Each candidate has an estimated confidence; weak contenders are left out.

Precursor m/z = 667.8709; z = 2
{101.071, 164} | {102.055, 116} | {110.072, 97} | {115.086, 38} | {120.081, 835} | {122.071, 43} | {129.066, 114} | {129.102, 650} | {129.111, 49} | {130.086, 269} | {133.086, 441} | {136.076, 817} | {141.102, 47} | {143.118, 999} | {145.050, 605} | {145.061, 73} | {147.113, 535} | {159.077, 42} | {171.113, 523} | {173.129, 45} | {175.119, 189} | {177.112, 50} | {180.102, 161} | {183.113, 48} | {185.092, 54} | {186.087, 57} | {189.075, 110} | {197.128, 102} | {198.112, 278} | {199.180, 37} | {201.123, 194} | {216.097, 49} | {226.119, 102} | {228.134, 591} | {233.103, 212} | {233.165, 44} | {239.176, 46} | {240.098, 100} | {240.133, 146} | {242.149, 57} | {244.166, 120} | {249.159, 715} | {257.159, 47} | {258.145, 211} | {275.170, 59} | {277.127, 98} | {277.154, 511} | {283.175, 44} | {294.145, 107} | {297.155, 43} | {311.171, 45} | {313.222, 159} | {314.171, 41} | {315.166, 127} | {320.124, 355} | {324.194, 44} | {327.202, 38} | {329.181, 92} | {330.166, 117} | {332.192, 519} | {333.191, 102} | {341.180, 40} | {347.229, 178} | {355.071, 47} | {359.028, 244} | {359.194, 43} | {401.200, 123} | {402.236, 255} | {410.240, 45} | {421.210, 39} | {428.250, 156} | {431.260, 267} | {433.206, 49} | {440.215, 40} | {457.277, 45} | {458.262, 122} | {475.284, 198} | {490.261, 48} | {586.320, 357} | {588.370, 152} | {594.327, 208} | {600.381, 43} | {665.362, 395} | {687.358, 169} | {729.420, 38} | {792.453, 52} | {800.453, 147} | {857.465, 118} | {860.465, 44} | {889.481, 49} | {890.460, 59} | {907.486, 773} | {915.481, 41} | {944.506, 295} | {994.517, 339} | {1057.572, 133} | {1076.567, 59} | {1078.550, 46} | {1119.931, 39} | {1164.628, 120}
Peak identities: y1 147.113, y2 275.170, y3 332.192, y4 431.260, y5 594.327, y6 665.362, y7 907.486, y8 994.517, y10 1164.628, b2 171.113, b3 228.134, b5 428.250, y1-H2O 129.102, y1-NH3 130.086, y2-H2O 257.159, y2-NH3 258.145, y3-NH3 315.166, y7-NH3 890.460, b5-H2O 410.240, a2 143.118, internal SK(+114.03)A 401.200, Imm-Q 101.071, Imm-Y 136.076
Possible sequences:
1) GLGLSK(+114.03)AYVGQK | probable, 90%
Formula: C60H99N15O19
Precursor error: +2.3 ppm
Cleavages seen: 10 of 11
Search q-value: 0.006
Protein: Filamin-A (FLNA, P21333)
Taxon: Homo sapiens

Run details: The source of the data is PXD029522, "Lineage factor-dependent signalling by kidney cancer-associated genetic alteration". The analysed material came from Homo sapiens. Experimental condition: material: cells; health: clear cell renal cell carcinoma; treatment: anti-HIF2A pull-down. Peptides were generated by digestion with trypsin. Mass spectrometer: Q Exactive. Fragmentation method: HCD.